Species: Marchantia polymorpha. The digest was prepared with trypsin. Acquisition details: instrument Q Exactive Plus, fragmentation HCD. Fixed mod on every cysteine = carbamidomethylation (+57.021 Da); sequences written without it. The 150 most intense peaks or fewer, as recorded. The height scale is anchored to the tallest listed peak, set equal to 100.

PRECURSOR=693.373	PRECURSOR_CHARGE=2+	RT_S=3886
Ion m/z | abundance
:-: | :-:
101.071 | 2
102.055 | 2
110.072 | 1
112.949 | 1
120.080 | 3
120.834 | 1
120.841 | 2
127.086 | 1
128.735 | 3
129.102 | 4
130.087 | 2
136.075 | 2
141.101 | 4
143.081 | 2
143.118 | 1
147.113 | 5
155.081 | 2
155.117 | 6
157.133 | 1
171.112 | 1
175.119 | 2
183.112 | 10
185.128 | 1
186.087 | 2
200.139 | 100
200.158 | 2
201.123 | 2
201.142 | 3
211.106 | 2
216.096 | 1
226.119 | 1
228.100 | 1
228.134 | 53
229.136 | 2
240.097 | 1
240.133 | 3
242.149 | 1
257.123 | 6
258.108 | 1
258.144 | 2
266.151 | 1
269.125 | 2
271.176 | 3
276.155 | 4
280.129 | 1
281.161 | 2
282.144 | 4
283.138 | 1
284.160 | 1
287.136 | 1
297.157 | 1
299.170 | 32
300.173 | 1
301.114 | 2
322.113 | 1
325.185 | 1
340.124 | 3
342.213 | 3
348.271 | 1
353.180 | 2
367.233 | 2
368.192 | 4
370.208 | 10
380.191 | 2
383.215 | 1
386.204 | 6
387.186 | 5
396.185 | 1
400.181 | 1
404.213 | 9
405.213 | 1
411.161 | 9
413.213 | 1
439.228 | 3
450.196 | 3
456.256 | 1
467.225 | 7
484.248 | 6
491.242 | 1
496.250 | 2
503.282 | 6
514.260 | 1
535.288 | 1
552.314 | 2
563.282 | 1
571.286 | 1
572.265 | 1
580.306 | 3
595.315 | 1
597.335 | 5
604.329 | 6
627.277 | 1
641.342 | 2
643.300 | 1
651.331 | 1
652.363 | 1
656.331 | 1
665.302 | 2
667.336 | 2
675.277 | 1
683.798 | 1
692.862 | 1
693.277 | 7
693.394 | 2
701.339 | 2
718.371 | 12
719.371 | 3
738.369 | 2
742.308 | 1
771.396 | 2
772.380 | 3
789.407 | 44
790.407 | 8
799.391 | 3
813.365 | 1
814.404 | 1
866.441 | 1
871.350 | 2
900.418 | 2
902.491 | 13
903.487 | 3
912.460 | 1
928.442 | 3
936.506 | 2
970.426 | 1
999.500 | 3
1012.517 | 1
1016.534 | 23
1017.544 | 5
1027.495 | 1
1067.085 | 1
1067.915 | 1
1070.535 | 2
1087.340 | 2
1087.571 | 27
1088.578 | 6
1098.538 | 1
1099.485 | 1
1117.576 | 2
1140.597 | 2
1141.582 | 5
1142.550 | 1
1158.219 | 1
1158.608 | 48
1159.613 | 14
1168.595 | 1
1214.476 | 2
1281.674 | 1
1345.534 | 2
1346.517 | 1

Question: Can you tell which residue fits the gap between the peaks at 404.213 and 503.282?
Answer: Observed difference: 99.069. Matching residue: valine (V). Residue mass: 99.068.

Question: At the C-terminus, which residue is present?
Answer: Lysine, symbol K.

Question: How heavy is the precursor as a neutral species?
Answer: Neutral mass = 2 × (m/z − 1.00728) = 1384.731 Da.

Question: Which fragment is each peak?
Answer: 101.071 imm(Q); 102.055 imm(E); 129.102 y1-H2O; 130.087 y1-NH3; 143.081 internal AA; 147.113 y1; 157.133 internal IA-CO; 183.112 internal TV-H2O; 185.128 internal IA; 186.087 internal AN; 200.139 a2; 201.123 internal TV; 201.142 a2+i; 211.106 b2-NH3; 216.096 internal NT; 228.134 b2; 229.136 b2+i; 240.097 internal QE-H2O; 257.123 internal AAN; 258.108 internal QE; 258.144 y2-H2O; 269.125 internal ANT-H2O; 271.176 a3; 276.155 y2; 281.161 b3-H2O; 282.144 b3-NH3; 287.136 internal ANT; 299.170 b3; 300.173 b3+i; 342.213 a4; 353.180 b4-NH3; 370.208 b4; 386.204 y3-H2O; 387.186 y3-NH3; 404.213 y3; 405.213 y3+i; 413.213 internal NIAN; 456.256 a5; 467.225 b5-NH3; 484.248 b5; 503.282 y4; 535.288 y10-H2O²⁺; 580.306 b6-NH3; 597.335 b6; 604.329 y5; 701.339 y6-NH3; 718.371 y6; 719.371 y6+i; 771.396 y7-H2O; 772.380 y7-NH3; 789.407 y7; 790.407 y7+i; 866.441 b9-NH3; 902.491 y8; 903.487 y8+i; 999.500 y9-NH3; 1016.534 y9; 1017.544 y9+i; 1070.535 y10-NH3; 1087.571 y10; 1088.578 y10+i; 1140.597 y11-H2O; 1141.582 y11-NH3; 1158.608 y11; 1159.613 y11+i

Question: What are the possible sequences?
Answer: NIAANIANTVQEK, probability 0.99

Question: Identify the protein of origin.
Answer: Uncharacterized protein (AXG93_4698s1100, A0A176VHW0), residues 66 to 78.

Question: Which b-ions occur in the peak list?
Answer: b2, b3, b4, b5 and b6.

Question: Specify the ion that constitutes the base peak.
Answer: m/z 200.139, ion a2, the first 2 residues (NI), charge 1+, minus CO.

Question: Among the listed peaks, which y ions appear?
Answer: y1, y2, y3, y4, y5, y6, y7, y8, y9, y10 and y11.